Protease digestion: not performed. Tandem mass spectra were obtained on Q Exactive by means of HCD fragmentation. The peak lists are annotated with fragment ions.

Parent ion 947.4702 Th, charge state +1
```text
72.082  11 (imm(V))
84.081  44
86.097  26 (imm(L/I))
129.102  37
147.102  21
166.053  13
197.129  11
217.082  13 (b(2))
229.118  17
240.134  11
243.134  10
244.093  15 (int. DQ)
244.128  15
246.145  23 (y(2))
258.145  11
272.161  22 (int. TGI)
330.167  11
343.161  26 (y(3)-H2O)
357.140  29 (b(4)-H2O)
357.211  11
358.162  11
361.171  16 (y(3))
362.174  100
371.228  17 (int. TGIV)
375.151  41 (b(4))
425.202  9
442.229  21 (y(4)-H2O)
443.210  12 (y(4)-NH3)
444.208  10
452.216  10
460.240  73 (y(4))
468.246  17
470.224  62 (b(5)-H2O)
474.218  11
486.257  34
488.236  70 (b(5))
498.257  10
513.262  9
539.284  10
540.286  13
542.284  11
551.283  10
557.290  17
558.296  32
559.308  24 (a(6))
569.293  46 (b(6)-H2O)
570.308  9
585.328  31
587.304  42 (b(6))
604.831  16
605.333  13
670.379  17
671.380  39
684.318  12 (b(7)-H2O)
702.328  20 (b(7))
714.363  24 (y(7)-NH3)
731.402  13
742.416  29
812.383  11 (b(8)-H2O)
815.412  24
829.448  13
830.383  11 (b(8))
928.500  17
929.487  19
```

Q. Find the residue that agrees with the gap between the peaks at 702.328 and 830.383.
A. Delta = 128.055; match: glutamine (Q) (residue mass 128.059).

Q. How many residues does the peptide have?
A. The peptide has 9 residues.

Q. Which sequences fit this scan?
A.
1. SETGIVDQV, probability 95%

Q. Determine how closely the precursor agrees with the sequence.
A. The calculated m/z comes out at 947.4680, for an error of +2.3 ppm.